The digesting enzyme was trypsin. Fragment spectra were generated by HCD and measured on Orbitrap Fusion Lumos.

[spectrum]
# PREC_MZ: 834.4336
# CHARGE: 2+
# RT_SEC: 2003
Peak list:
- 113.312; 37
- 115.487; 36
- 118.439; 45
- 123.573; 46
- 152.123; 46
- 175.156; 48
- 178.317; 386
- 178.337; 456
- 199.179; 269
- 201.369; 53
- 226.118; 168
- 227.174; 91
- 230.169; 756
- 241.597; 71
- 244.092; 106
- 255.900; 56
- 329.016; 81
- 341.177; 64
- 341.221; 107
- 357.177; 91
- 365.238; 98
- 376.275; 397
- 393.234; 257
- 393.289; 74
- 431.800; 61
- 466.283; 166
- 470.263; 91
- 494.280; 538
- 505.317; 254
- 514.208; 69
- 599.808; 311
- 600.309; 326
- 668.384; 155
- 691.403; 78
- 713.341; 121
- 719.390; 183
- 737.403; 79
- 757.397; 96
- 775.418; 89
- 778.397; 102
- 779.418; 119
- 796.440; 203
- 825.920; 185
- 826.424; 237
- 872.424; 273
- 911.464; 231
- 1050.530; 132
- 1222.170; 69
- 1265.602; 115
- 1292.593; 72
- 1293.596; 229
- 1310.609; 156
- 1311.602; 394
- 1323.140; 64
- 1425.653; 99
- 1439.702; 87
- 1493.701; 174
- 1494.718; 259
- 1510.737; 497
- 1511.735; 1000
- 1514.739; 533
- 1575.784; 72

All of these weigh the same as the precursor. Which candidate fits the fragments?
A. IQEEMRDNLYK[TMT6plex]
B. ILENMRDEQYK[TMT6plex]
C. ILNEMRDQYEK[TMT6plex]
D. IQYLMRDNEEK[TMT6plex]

C
Ion matches (b and y): 2 for A, 9 for B, 12 for C and 3 for D.

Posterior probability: 99%
Assignments:
- a2, 199.179
- b2, 227.174
- cleaved tag, 230.169
- b3, 341.221
- internal-LNE, 357.177
- y1, 376.275
- b4, 470.263
- y2, 505.317
- y7++, 599.808
- y7++ isotope, 600.309
- y3, 668.384
- b6, 757.397
- y4-NH3, 779.418
- y4, 796.440
- precursor-NH3++, 825.920
- precursor-NH3++ isotope, 826.424
- b7, 872.424
- y5, 911.464
- y6-NH3, 1050.530
- b10, 1292.593
- y8-NH3, 1310.609